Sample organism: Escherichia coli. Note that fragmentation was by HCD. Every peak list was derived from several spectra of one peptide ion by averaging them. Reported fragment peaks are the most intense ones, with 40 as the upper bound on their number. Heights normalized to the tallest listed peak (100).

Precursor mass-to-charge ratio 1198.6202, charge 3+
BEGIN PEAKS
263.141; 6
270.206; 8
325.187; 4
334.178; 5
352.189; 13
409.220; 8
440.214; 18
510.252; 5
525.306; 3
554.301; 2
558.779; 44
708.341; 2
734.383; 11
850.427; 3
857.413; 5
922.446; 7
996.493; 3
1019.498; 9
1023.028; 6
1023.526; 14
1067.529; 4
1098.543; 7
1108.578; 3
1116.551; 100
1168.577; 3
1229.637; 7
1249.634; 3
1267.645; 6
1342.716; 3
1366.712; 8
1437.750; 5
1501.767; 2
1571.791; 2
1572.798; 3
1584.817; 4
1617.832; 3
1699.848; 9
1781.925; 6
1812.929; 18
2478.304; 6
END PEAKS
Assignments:
- 409.22: y3+
- 734.38: y6+
- 922.45: y8+
- 1019.50: y9+
- 510.25: y9++
- 1116.55: y10+
- 558.78: y10++
- 1229.64: y11+
- 1342.72: y12+
- 1571.79: y14+
- 1781.93: y16+
- 996.49: b9+
- 1067.53: b10+
- 1168.58: b11+
- 1267.65: b12+
- 1366.71: b13+
- 1437.75: b14+
- 1584.82: b15+
- 1699.85: b16+
- 850.43: b16++
- 1812.93: b17+
- 2478.30: b23+
- 1098.54: y10-H2O+
- 1249.63: b12-H2O+
- 325.19: PIN internal
- 440.21: PIND internal
- 1572.80: y14+ 13C
Top candidate: TTFNQPGHLATVVAFDLPINDLIPPGMPLDSFR [99%]
From protein: Phosphotransferase RcsD (rcsD, P39838)
Position in protein: 217-249
Species: Escherichia coli
Order not fixed by the main ion series: T1-L9, P18-I19, N20-D21, G26-M27, P28-D30, S31-R33